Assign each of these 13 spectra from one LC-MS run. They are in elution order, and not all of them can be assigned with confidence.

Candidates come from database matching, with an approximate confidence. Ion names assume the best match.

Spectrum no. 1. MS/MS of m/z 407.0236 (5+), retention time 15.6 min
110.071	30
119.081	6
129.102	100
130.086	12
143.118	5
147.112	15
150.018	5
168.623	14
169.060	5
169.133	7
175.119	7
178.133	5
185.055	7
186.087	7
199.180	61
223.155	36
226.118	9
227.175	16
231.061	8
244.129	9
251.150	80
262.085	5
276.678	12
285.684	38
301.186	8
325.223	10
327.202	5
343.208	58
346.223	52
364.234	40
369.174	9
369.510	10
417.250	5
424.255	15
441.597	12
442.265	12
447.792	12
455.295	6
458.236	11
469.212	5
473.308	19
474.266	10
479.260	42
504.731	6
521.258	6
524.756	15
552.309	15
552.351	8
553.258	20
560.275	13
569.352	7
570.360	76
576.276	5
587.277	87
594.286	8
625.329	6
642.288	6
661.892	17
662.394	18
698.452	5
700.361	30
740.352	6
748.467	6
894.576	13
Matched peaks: y(1) +K at 147.112, y(4) +PTK at 473.308, y(5) +P at 570.360, y(5)^2+ at 285.684, y(6) +K at 698.452, y(8) +PV at 894.576, y(8)^2+ at 447.792, y(10)^2+ +DK at 569.352, y(12)^2+ +GQ at 661.892, y(12)^3+ at 441.597, b(2) +HL at 251.150, b(3) +L at 364.234, b(4) +D at 479.260, b(5) +D at 594.286, y(1)-H2O at 129.102, y(1)-NH3 at 130.086, y(4)-H2O at 455.295, y(5)-H2O at 552.351, y(5)-H2O^2+ at 276.678, b(3)-H2O at 346.223, b(5)-H2O at 576.276, a(2) at 223.155, int GQ at 186.087, int LL-CO at 199.180, int LL at 227.175, int DD at 231.061, int DK at 244.129, int KPV at 325.223, int PTK at 327.202, int KPPT at 424.255, imm(H) at 110.071, y(12)^2+ 13C at 662.394
Match: HLLDDN[Deamidated]GQDKPVKPPTKK, fairly high, 95%
Modifications: deamidation on N6
Share of listed intensity explained: 65%
Residues the ladder does not order: H1-L2, G7-Q8, D9-K10, P11-V12, P15-K17

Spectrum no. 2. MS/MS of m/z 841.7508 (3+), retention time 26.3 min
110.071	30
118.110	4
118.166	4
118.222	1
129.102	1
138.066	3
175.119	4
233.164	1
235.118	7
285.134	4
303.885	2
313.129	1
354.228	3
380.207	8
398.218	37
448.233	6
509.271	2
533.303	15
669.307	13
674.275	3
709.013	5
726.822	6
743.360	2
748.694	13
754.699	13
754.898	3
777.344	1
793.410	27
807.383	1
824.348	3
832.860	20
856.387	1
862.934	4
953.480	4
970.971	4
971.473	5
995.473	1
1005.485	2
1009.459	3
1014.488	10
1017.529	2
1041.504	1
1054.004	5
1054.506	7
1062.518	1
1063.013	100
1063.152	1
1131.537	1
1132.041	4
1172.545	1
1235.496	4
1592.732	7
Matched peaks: y(1) +R at 175.119, y(5) at 533.303, y(9) at 953.480, y(14)^2+ at 754.898, y(16)^2+ +SE at 862.934, y(18)^2+ +SE at 970.971, y(19)^2+ +S at 1014.488, y(20)^2+ +P at 1063.013, y(20)^3+ at 709.013, y(21)^2+ +H at 1131.537, y(21)^3+ at 754.699, b(3) +LFH at 398.218, b(18)^2+ at 995.473, y(19)-H2O^2+ at 1005.485, y(20)-H2O^2+ at 1054.004, y(20)-NH3^2+ at 1054.506, b(3)-H2O at 380.207, a(2) at 233.164, int HP at 235.118, int FH at 285.134, imm(H) at 110.071, y(18)^2+ 13C at 971.473, y(21)^2+ 13C at 1132.041
Match: LFHPSSESEQGLTRPHADTGSIR selected as M+1, fairly high, 90%
Modifications: none
Share of listed intensity explained: 66%
Residues the ladder does not order: L1-F2, S6-E7, S8-E9, Q10-R14, P15-D18, T19-I22

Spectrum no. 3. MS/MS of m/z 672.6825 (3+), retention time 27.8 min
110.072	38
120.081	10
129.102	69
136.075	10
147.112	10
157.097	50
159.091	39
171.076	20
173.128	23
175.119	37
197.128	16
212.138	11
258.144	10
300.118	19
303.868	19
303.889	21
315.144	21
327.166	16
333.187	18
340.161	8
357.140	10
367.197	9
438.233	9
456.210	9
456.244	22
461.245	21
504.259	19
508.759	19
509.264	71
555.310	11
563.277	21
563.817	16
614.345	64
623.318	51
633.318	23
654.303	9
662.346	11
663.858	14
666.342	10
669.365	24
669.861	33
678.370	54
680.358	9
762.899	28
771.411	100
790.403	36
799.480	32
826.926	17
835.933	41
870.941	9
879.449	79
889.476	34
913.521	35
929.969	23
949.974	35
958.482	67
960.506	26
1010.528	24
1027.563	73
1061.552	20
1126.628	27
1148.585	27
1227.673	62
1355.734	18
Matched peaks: y(1) +R at 175.119, y(3) +GT at 333.187, y(4) +Q at 461.245, y(7) +KPI at 799.480, y(8) +N at 913.521, y(9) +N at 1027.563, y(10) +V at 1126.628, y(10)^2+ at 563.817, y(11) +T at 1227.673, y(11)^2+ at 614.345, y(12) +Q at 1355.734, y(12)^2+ at 678.370, y(13)^2+ +W at 771.411, y(14)^2+ +E at 835.933, y(15)^2+ +S at 879.449, y(16)^2+ +T at 929.969, y(17)^2+ +G at 958.482, b(2) +VG at 157.097, b(3) +T at 258.144, y(9)-NH3 at 1010.528, y(10)-NH3^2+ at 555.310, y(12)-H2O^2+ at 669.365, y(12)-NH3^2+ at 669.861, y(13)-NH3^2+ at 762.899, y(14)-H2O^2+ at 826.926, y(15)-NH3^2+ at 870.941, y(17)-NH3^2+ at 949.974, b(4)-H2O at 327.166, b(5)-H2O at 456.210, a(2) at 129.102, precursor-H2O^3+ at 666.342, int WQ at 315.144, imm(W) at 159.091
Match: VGTSEWQTVNNKPIQGTR selected as M+1, high, 99%
Modifications: none
Share of listed intensity explained: 64%
Residues the ladder does not order: K12-I14, G16-T17

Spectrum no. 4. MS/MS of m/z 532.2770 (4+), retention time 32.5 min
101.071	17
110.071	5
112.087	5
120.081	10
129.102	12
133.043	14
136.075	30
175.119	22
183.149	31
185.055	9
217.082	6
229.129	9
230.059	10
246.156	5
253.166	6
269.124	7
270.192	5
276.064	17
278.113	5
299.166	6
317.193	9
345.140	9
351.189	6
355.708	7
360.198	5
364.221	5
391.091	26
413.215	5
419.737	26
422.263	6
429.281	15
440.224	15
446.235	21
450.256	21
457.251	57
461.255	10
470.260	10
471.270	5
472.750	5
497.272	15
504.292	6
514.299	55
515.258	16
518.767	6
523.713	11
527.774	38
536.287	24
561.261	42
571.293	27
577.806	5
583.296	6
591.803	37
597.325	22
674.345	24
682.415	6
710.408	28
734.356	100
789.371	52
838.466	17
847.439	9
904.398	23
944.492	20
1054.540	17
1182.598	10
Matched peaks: nothing assigned
Match: no peptide assigned

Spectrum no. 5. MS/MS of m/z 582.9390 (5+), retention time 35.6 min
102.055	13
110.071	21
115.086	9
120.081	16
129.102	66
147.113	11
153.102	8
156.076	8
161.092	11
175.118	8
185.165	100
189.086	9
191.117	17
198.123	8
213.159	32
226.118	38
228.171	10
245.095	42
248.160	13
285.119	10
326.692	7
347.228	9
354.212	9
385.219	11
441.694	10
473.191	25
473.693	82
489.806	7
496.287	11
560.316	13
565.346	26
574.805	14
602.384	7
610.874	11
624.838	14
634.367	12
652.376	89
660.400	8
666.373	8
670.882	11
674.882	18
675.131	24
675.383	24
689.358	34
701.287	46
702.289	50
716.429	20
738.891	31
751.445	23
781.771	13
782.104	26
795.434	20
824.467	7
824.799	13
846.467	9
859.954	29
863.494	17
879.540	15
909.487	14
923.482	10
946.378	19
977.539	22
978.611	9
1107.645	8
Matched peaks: y(1) +K at 147.113, y(2) +T at 248.160, y(3) +H at 385.219, y(6) +PAV at 652.376, y(6)^2+ at 326.692, y(7) +V at 751.445, y(8) +K at 879.540, y(9) +V at 978.611, y(9)^2+ at 489.806, y(10) +E at 1107.645, y(11)^2+ +I at 610.874, y(12)^2+ +V at 660.400, y(21)^3+ at 781.771, y(22)^3+ +K at 824.467, b(2) +IV at 213.159, b(14)^2+ at 795.434, y(1)-H2O at 129.102, y(6)-H2O at 634.367, a(2) at 185.165, int PQK at 354.212, imm(E) at 102.055, imm(H) at 110.071, y(21)^3+ 13C at 782.104, y(22)^3+ 13C at 824.799
Match: IVPQKPSRTPVQEEVIEVKVPAVHTK selected as M+2, high, 99%
Modifications: none
Share of listed intensity explained: 41%
Residues the ladder does not order: I1-V2, P3-Q4, P6-E14, P21-V23

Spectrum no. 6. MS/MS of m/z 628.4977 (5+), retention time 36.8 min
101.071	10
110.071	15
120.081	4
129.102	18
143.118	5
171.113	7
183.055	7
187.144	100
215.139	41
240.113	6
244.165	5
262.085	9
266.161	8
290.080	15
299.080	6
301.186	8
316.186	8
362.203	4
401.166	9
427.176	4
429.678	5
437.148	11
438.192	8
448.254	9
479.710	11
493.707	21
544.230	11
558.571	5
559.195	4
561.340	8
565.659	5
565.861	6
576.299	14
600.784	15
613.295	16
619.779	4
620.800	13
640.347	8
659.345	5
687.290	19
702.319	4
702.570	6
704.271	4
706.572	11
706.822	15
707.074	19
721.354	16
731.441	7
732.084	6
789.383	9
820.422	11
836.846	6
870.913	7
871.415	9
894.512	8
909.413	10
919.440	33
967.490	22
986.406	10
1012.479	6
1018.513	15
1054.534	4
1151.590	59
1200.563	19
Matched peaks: nothing assigned
Match: no confident match

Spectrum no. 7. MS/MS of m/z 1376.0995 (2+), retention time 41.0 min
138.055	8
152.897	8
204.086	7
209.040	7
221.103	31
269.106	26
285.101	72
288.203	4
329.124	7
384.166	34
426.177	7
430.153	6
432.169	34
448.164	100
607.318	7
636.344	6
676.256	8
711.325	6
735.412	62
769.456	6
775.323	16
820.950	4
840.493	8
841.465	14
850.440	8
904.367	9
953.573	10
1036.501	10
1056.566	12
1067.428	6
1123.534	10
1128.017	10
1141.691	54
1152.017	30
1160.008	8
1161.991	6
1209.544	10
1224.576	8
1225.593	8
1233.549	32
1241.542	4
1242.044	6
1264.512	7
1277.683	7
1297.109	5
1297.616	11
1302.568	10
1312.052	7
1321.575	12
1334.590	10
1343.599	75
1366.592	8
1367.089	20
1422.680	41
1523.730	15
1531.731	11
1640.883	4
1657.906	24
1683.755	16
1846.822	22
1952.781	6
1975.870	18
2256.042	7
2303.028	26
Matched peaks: y(5) at 636.344, y(6) +V at 735.412, y(7) +D at 850.440, y(9) +GE at 1036.501, y(10) +S at 1123.534, y(11) +T at 1224.576, y(13) +PT at 1422.680, y(14) +T at 1523.730, y(15) +C[Carbamidomethyl] at 1683.755, y(16) +Y at 1846.822, y(17) +E at 1975.870, y(20) +PMV at 2303.028, y(20)^2+ at 1152.017, y(21)^2+ +Y at 1233.549, b(2) +M[Oxidation]H at 285.101, b(3) +Y at 448.164, b(5) +PM at 676.256, b(6) +V at 775.323, b(7) +E at 904.367, b(8) +Y at 1067.428, b(2)-CH4SO at 221.103, b(3)-CH4SO at 384.166, b(3)-H2O at 430.153, b(6)-CH4SO at 711.325, b(10)-CH4SO at 1264.512, precursor-CH4SO^2+ at 1343.599, precursor-H2O^2+ at 1366.592, precursor-NH3^2+ at 1367.089
Match: M[Oxidation]HYPMVEYC[Carbamidomethyl]TPTTSGEDVRDFAK selected as M+1, fairly high, 95%
Modifications: oxidation on M1 and carbamidomethylation on C9
Share of listed intensity explained: 64%
Residues the ladder does not order: M1-H2, P4-M5, P11-T12, G15-E16, R19-K23

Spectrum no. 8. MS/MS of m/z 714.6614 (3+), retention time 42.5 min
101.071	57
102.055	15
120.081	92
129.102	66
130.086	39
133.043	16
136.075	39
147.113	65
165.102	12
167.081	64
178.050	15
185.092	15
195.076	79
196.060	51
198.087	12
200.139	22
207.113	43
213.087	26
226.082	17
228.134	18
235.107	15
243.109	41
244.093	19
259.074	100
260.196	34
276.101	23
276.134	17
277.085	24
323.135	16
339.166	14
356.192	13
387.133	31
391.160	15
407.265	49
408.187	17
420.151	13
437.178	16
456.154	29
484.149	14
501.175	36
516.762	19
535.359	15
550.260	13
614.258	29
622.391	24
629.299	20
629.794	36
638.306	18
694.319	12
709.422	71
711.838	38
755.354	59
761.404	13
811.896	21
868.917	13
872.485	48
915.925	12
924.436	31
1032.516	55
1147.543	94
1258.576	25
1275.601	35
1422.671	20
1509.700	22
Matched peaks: y(1) +K at 147.113, y(2) +L at 260.196, y(3) +F at 407.265, y(4) +K at 535.359, y(5) +S at 622.391, y(6) +S at 709.422, y(7) +Y at 872.485, y(8) +C[Carbamidomethyl] at 1032.516, y(8)^2+ at 516.762, y(9) +D at 1147.543, y(10) +Q at 1275.601, y(10)^2+ at 638.306, y(11) +F at 1422.671, y(11)^2+ at 711.838, y(12) +S at 1509.700, y(12)^2+ at 755.354, y(13)^2+ +L at 811.896, y(14)^2+ +N at 868.917, b(2) +EM[Oxidation] at 277.085, y(1)-H2O at 129.102, y(1)-NH3 at 130.086, y(10)-NH3 at 1258.576, y(10)-H2O^2+ at 629.299, y(10)-NH3^2+ at 629.794, y(15)-NH3^2+ at 924.436, b(2)-CH4SO at 213.087, b(2)-H2O at 259.074, b(3)-H2O at 387.133, b(4)-H2O at 501.175, b(5)-H2O at 614.258, a(1) at 102.055, int NL-CO at 200.139, int SF-CO at 207.113, int NL at 228.134, int SF at 235.107, int QN at 243.109, int QD at 244.093, int M[Oxidation]Q at 276.101, int FQ at 276.134, int QNL at 356.192, int FQD at 391.160, imm(Q) at 101.071, imm(F) at 120.081, imm(C(cam)) at 133.043, imm(Y) at 136.075
Match: EM[Oxidation]QNLSFQDC[Carbamidomethyl]YSSKFLK selected as M+1, high, 99%
Modifications: oxidation on M2 and carbamidomethylation on C10
Share of listed intensity explained: 79%
Residues the ladder does not order: E1-M2

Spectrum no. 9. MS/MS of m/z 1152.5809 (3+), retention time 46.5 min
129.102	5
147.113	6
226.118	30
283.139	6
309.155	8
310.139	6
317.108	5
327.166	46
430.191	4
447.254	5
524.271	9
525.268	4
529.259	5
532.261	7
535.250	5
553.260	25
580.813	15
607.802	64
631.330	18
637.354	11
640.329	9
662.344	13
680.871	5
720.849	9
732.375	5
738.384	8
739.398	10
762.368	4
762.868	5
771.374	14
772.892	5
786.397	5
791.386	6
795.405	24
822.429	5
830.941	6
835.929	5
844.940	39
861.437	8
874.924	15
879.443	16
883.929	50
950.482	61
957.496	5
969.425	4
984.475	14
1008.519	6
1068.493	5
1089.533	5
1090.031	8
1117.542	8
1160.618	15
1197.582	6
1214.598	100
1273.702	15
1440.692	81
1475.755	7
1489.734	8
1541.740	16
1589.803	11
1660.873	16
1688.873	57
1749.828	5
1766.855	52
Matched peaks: y(1) +K at 147.113, y(4) +SNV at 447.254, y(6) +SQ at 662.344, y(7) +E at 791.386, y(10) +PTQ at 1117.542, y(11) +P at 1214.598, y(11)^2+ at 607.802, y(13) +PE at 1440.692, y(13)^2+ at 720.849, y(14) +T at 1541.740, y(14)^2+ at 771.374, y(16) +PQ at 1766.855, y(16)^2+ at 883.929, b(5) at 532.261, b(6) +V at 631.330, b(7) +T at 732.375, b(8) +F at 879.443, b(9) +A at 950.482, b(10)^2+ +P at 524.271, b(11) +L at 1160.618, b(11)^2+ at 580.813, b(12) +L at 1273.702, b(12)^2+ at 637.354, b(13)^2+ +S at 680.871, b(14) +D at 1475.755, b(14)^2+ at 738.384, b(15) +N at 1589.803, b(15)^2+ at 795.405, b(16) +V at 1688.873, b(16)^2+ at 844.940, b(18)^2+ +PQ at 957.496, y(1)-H2O at 129.102, y(11)-NH3 at 1197.582, y(14)-H2O^2+ at 762.368, y(16)-NH3 at 1749.828, y(16)-H2O^2+ at 874.924, b(8)-H2O at 861.437, b(15)-H2O^2+ at 786.397, b(16)-H2O^2+ at 835.929, a(16) at 1660.873, int PQ at 226.118, int PQT-H2O at 309.155, int SDN at 317.108, int PQT at 327.166, int LSDN at 430.191, int PQTPE at 553.260, int PLLSDN at 640.329, y(14)-H2O^2+ 13C at 762.868
Match: GISHHVTFAPLLSDNVPQTPEPPTQESQSNVK selected as M+1, high, 99%
Modifications: none
Share of listed intensity explained: 90%
Residues the ladder does not order: G1-H5, P17-Q18, P20-E21, P23-Q25, S27-Q28, S29-V31

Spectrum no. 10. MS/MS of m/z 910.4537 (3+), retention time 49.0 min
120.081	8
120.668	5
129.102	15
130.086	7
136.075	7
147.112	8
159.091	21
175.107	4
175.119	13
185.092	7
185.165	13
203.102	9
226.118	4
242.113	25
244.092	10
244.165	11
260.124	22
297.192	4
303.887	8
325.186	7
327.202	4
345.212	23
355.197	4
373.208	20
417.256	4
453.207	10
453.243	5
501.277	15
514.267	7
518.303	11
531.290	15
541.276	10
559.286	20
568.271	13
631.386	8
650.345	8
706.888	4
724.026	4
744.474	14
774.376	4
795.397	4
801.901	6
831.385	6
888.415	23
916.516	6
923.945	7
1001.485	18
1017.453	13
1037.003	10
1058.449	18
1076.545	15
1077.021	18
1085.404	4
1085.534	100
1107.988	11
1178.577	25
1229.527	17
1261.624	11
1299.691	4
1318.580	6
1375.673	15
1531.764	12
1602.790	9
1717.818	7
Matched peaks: y(1) +R at 175.119, y(3) +NK at 417.256, y(4) +T at 518.303, y(5) +L at 631.386, y(6) +I at 744.474, y(8) +GD at 916.516, y(9) +C[Carbamidomethyl] at 1076.545, y(11) +GQ at 1261.624, y(12) +N at 1375.673, y(14) +GV at 1531.764, y(15) +A at 1602.790, y(15)^2+ at 801.901, y(16) +D at 1717.818, y(19)^2+ +GVQ at 1001.485, y(20)^2+ +A at 1037.003, y(21)^2+ +P at 1085.534, y(22)^2+ +W at 1178.577, b(2) +TT at 203.102, b(3) +G at 260.124, b(4) +L at 373.208, b(5) +W at 559.286, y(4)-NH3 at 501.277, y(21)-NH3^2+ at 1077.021, b(2)-H2O at 185.092, b(3)-H2O at 242.113, b(4)-H2O at 355.197, b(5)-H2O at 541.276, a(2) at 175.107, a(4) at 345.212, a(5) at 531.290, int PAG at 226.118, int QD at 244.092, int PAGV at 325.186, int PAGVQ at 453.243, int PAGVQD at 568.271, imm(W) at 159.091
Match: TTGLWPAGVQDAGVNGQC[Carbamidomethyl]GDILTNKR selected as M+1, high, 99%
Modifications: carbamidomethylation on C18
Share of listed intensity explained: 69%
Residues the ladder does not order: G8-Q10, G13-V14, G16-Q17, G19-D20, N24-K25

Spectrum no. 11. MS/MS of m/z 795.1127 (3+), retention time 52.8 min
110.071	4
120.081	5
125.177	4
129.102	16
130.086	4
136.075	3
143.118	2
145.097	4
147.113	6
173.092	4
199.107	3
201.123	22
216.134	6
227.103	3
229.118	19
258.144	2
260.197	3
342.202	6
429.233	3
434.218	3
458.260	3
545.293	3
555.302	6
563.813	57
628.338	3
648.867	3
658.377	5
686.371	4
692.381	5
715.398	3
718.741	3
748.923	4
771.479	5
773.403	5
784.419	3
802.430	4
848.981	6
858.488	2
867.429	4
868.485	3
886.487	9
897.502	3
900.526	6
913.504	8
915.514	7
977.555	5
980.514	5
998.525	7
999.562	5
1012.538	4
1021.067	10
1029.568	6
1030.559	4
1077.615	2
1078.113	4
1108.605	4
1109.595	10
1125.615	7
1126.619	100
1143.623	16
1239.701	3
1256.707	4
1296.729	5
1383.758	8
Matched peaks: y(1) +K at 147.113, y(2) +L at 260.197, y(6) at 771.479, y(7) +E at 900.526, y(8) +E at 1029.568, y(9) +P at 1126.619, y(9)^2+ at 563.813, y(10) +I at 1239.701, y(11) +G at 1296.729, y(11)^2+ at 648.867, y(12) +S at 1383.758, y(12)^2+ at 692.381, y(13)^2+ +L at 748.923, y(15)^2+ +SL at 848.981, y(16)^2+ +E at 913.504, y(17)^2+ +K at 977.555, y(18)^2+ +S at 1021.067, y(19)^2+ +L at 1077.615, y(19)^3+ at 718.741, b(2) +DL at 229.118, b(3) +L at 342.202, b(4) +S at 429.233, b(6) +KE at 686.371, b(7) +S at 773.403, b(8) +L at 886.487, b(9) +L at 999.562, b(11) +SG at 1143.623, b(12) +I at 1256.707, y(1)-H2O at 129.102, y(1)-NH3 at 130.086, y(8)-NH3 at 1012.538, y(9)-H2O at 1108.605, y(9)-NH3 at 1109.595, y(9)-NH3^2+ at 555.302, b(11)-H2O at 1125.615, a(2) at 201.123, a(6) at 658.377, a(8) at 858.488, int PE-CO at 199.107, int SK at 216.134, int PE at 227.103, int KE at 258.144, int LSKE at 458.260, y(19)^2+ 13C at 1078.113
Match: DLLSKESLLSGIPEEQRLNLK selected as M+1, high, 99%
Modifications: none
Share of listed intensity explained: 84%
Residues the ladder does not order: D1-L2, Q16-N19

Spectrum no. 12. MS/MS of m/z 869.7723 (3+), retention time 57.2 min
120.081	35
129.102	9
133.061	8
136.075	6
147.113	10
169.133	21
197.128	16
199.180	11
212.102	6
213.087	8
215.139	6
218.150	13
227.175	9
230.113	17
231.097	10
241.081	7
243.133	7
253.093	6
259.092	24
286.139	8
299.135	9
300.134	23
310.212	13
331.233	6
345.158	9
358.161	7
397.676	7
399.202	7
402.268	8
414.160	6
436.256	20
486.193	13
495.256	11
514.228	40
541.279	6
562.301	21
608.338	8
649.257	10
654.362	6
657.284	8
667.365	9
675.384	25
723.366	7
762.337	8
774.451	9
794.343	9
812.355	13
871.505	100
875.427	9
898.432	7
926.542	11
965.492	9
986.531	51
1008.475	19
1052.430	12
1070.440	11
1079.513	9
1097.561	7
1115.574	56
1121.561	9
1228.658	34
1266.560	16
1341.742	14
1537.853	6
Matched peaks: y(1) +K at 147.113, y(2) +A at 218.150, y(3) +L at 331.233, y(4) +A at 402.268, y(5) +C[Carbamidomethyl] at 562.301, y(6) +L at 675.384, y(7) +V at 774.451, y(8) +P at 871.505, y(8)^2+ at 436.256, y(9) +D at 986.531, y(10) +E at 1115.574, y(11) +L at 1228.658, y(12) +L at 1341.742, y(14) +PV at 1537.853, b(2) +EE at 259.092, b(5) +PW[Oxidation]V at 657.284, b(9) at 1070.440, b(11) +PV at 1266.560, y(1)-H2O at 129.102, y(10)-H2O at 1097.561, b(2)-H2O at 241.081, b(9)-H2O at 1052.430, a(2) at 231.097, int PV-CO at 169.133, int PV at 197.128, int LL-CO at 199.180, int PN at 212.102, int DP at 213.087, int LE-CO at 215.139, int LL at 227.175, int LE at 243.133, int PNS at 299.135, int PW[Oxidation] at 300.134, int PVL at 310.212, int LC[Carbamidomethyl]A at 345.158, int LED at 358.161, int PW[Oxidation]V at 399.202, int DPNS at 414.160, int PNSPV at 495.256, int PW[Oxidation]VD at 514.228, int PVLC[Carbamidomethyl]A at 541.279, int PNSPVL at 608.338, int PVLC[Carbamidomethyl]AL at 654.362, int PVLLED at 667.365
Match: EEPW[Oxidation]VDPNSPVLLEDPVLC[Carbamidomethyl]ALAK, medium, 65% or EEP[Oxidation]WVDPNSPVLLEDPVLC[Carbamidomethyl]ALAK, very low, 10% or another sequence or form, very low, 25%

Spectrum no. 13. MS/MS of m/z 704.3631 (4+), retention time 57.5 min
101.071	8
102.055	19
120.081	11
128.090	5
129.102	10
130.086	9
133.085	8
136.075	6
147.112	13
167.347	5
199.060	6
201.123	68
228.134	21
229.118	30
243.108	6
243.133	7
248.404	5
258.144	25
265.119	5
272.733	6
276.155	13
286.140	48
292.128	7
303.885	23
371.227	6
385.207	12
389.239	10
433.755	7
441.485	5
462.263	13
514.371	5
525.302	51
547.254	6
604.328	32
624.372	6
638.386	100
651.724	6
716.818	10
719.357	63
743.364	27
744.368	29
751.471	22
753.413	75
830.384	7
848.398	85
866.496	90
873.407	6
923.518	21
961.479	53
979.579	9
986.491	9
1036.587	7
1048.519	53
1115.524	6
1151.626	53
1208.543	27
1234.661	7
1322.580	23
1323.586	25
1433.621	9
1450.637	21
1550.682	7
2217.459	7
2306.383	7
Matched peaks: y(1) +K at 147.112, y(2) +E at 276.155, y(3) +I at 389.239, y(5) +SQ at 604.328, y(6) +D at 719.357, y(7) +E at 848.398, y(8) +L at 961.479, y(9) +S at 1048.519, y(10) +C[Carbamidomethyl] at 1208.543, y(11) +N at 1322.580, y(12) +Q at 1450.637, b(2) +DL at 229.118, b(5) +PKA at 525.302, b(6) +V at 624.372, b(7) +E at 753.413, b(8) +L at 866.496, b(8)^2+ at 433.755, b(9) +L at 979.579, b(11) +GD at 1151.626, y(1)-H2O at 129.102, y(1)-NH3 at 130.086, y(2)-H2O at 258.144, y(3)-H2O at 371.227, y(7)-H2O at 830.384, y(12)-NH3 at 1433.621, y(12)-H2O^2+ at 716.818, a(2) at 201.123, int VQ at 228.134, int QN at 243.108, int EL at 243.133, int LGD at 286.140, int GDIV at 385.207, int PKAVEL at 638.386, imm(Q) at 101.071, imm(E) at 102.055, y(11) 13C at 1323.586
Match: DLPKAVELLGDIVQNC[Carbamidomethyl]SLEDSQIEK selected as M+1, high, 99%
Modifications: carbamidomethylation on C16
Share of listed intensity explained: 80%
Residues the ladder does not order: D1-L2, P3-A5, G10-D11, I12-V13, S21-Q22

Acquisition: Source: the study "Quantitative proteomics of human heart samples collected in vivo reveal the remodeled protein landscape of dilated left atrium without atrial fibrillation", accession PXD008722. Material from Homo sapiens was analysed. Sample details: material: right atrium biopsy; clinical group: mitral valve regurgitation; fraction: 1. The protein sample was treated with trypsin for digestion. Acquisition: HCD on Q Exactive.